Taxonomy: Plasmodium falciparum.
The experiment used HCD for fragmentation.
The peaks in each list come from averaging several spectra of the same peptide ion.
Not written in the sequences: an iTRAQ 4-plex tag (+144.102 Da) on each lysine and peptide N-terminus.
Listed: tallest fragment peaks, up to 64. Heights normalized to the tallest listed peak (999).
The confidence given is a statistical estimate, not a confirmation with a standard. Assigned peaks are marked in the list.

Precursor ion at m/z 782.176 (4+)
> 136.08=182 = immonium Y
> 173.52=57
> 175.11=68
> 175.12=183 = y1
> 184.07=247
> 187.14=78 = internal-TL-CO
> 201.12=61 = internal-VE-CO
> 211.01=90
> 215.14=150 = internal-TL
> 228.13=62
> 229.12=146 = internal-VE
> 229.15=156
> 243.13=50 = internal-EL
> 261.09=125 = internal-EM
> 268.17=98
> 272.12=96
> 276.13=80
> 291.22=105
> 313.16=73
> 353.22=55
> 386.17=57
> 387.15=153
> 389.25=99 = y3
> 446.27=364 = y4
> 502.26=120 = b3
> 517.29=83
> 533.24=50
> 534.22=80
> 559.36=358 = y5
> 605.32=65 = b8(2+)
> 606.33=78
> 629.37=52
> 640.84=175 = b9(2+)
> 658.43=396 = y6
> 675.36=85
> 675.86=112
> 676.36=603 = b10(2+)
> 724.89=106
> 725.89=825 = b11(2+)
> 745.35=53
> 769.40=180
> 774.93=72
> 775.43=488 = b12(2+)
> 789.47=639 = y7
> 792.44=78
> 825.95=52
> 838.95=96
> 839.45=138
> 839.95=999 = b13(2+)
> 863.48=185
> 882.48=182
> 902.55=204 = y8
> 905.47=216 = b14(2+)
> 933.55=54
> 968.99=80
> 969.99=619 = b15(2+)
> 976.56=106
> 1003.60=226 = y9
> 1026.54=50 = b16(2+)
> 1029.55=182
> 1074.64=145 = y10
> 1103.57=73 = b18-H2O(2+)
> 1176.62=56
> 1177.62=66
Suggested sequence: LEDYSKANAAVVEMELATLMVIGTLR (99%)
Modifications: only the fixed ones; Chemical formula: C132[13C]6H233N33[15N]2O42S2; Intensity explained: 68%; Cleavages seen: 18 of 25; From protein: Purine nucleoside phosphorylase (PNP, Q8I3X4)